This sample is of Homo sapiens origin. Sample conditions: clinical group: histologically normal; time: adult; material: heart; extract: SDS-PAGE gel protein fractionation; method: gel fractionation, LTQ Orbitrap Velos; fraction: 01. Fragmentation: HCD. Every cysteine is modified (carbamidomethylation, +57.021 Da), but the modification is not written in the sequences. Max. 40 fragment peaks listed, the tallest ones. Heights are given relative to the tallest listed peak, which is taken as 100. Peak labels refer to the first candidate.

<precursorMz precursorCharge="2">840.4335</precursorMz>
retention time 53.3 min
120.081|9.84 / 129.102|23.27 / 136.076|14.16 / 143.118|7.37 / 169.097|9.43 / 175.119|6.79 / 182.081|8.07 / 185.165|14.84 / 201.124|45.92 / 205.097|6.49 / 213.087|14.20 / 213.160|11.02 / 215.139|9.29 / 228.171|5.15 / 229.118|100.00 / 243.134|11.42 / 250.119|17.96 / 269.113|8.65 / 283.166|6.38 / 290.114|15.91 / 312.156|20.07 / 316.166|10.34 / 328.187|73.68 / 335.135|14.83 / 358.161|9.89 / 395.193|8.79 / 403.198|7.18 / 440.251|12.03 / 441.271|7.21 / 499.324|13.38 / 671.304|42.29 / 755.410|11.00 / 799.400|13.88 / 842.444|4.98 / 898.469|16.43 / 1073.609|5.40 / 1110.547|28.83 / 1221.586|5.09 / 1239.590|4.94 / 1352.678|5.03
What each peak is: y1+ +Y 182.081, y2+ +S 269.113, y6+ 671.304, y7+ +K 799.400, y8+ +V 898.469, y10+ +PD 1110.547, y11+ +E 1239.590, y12+ +I 1352.678, b2+ +DL 229.118, b3+ +V 328.187, b4+ +I 441.271, y11-H2O+ 1221.586, a2+ 201.124, internal PA 169.097, internal LV-CO 185.165, internal PD 213.087, internal LV 213.160, internal IE-CO 215.139, internal VK 228.171, internal IE 243.134, internal PDV 312.156, internal PAF 316.166, internal PAFS 403.198, internal PDVK 440.251, F immonium 120.081, Y immonium 136.076
Sequence: DLVIEPDVKPAFSSY
Confidence: high
Mods: none | Precursor error: +4.2 ppm | Share of listed intensity explained: 77% | Cleavages seen: 9 of 14 | Protein: Titin (TTN, Q8WZ42) | Protein positions: 24152-24166 | Taxon: Homo sapiens | Neutral mass: 1678.852 Da | Order taken from the database: D1-L2, P6-D7, P10-S13